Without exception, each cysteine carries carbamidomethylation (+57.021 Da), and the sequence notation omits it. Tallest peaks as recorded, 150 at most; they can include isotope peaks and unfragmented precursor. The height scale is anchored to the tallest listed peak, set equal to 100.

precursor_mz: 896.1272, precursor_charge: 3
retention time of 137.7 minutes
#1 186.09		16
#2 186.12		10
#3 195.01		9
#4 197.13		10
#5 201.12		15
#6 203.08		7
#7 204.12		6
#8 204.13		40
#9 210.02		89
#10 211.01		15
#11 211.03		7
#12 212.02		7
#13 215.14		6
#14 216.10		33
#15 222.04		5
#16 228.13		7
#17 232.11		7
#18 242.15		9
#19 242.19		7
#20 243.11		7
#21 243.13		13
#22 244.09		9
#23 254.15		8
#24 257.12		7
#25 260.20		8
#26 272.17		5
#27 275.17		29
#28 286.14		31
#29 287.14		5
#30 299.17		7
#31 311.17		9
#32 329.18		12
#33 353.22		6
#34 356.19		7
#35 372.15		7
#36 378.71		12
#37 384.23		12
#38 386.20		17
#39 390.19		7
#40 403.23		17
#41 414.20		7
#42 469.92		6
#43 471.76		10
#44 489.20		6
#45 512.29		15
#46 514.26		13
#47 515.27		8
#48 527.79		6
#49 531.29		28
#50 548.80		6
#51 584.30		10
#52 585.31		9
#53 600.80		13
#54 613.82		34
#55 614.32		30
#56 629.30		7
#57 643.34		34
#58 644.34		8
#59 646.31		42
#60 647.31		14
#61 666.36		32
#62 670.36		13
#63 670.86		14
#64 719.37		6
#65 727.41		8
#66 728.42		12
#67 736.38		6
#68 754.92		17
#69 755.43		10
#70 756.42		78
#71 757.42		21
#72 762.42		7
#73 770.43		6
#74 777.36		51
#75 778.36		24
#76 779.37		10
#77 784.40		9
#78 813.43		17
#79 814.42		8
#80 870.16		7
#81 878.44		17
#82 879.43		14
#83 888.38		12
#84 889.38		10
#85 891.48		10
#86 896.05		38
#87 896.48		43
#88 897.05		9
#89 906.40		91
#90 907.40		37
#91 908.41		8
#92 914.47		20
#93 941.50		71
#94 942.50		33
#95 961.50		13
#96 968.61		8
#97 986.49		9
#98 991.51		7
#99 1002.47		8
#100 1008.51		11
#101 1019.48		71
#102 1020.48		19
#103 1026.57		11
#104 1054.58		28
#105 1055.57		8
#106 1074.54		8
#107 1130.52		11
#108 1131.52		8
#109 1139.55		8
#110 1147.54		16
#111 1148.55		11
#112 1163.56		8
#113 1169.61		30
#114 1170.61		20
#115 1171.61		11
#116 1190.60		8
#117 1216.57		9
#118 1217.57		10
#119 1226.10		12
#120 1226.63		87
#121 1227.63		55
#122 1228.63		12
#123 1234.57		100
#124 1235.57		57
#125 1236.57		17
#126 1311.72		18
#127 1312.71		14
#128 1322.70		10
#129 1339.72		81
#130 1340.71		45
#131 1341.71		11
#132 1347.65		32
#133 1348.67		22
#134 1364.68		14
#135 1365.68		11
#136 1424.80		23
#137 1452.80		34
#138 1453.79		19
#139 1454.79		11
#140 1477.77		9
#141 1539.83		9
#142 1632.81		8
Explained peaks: 204.13 -> y2 +GK; 275.17 -> y3 +A; 403.23 -> y4 +Q; 531.29 -> y5 +Q; 646.31 -> y6 +D; 777.36 -> y7 +M; 906.40 -> y8 +E; 1019.48 -> y9 +L; 1147.54 -> y10 +Q; 1234.57 -> y11 +S; 1347.65 -> y12 +I; 384.23 -> b3 +RVQ; 512.29 -> b4 +Q; 643.34 -> b5 +M; 756.42 -> b6 +I; 378.71 -> b6²⁺; 813.43 -> b7 +G; 941.50 -> b8 +Q; 1054.58 -> b9 +I; 527.79 -> b9²⁺; 1169.61 -> b10 +D; 1226.63 -> b11 +G; 613.82 -> b11²⁺; 1339.72 -> b12 +L; 670.36 -> b12²⁺; 1452.80 -> b13 +I; 1539.83 -> b14 +S; 770.43 -> b14²⁺; 186.12 -> y2-H2O; 386.20 -> y4-NH3; 514.26 -> y5-NH3; 629.30 -> y6-NH3; 888.38 -> y8-H2O; 1130.52 -> y10-NH3; 1216.57 -> y11-H2O; 1322.70 -> b12-NH3; 728.42 -> a6; 1311.72 -> a12; 1424.80 -> a13; 186.09 -> int. GQ; 201.12 -> int. IS; 215.14 -> int. LE-CO; 216.10 -> int. SQ; 228.13 -> int. VQ; 242.15 -> int. QI; 243.13 -> int. LE; 244.09 -> int. DQ; 257.12 -> int. QQ; 286.14 -> int. IDG; 299.17 -> int. IGQ; 311.17 -> int. ISQ-H2O; 329.18 -> int. ISQ; 356.19 -> int. VQQ; 372.15 -> int. DQQ; 414.20 -> int. GQID; 489.20 -> int. LEMD; 614.32 -> b11²⁺ iso1; 644.34 -> b5 iso1; 647.31 -> y6 iso1; 670.86 -> b12²⁺ iso1; 757.42 -> b6 iso1; 778.36 -> y7 iso1; 779.37 -> y7 iso2; 889.38 -> y8-H2O iso1; 907.40 -> y8 iso1; 908.41 -> y8 iso2; 942.50 -> b8 iso1; 1020.48 -> y9 iso1; 1131.52 -> y10-NH3 iso1; 1148.55 -> y10 iso1; 1170.61 -> b10 iso1; 1171.61 -> b10 iso2; 1217.57 -> y11-H2O iso1; 1227.63 -> b11 iso1; 1228.63 -> b11 iso2; 1235.57 -> y11 iso1; 1236.57 -> y11 iso2; 1312.71 -> a12 iso1; 1340.71 -> b12 iso1; 1341.71 -> b12 iso2
Peptide call: RVQQMIGQIDGLISQLEMDQQAGK (confidence 99%)
Modifications: none
Molecular formula: C112H192N34O38S2
Monoisotopic mass: 2685.3578 Da
Share of listed intensity explained: 72%
Backbone bonds with an ion: 20 of 23
Organism: Homo sapiens

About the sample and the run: The study's record names Homo sapiens and Mus musculus. Protease used: trypsin. Analysis was carried out on Q Exactive.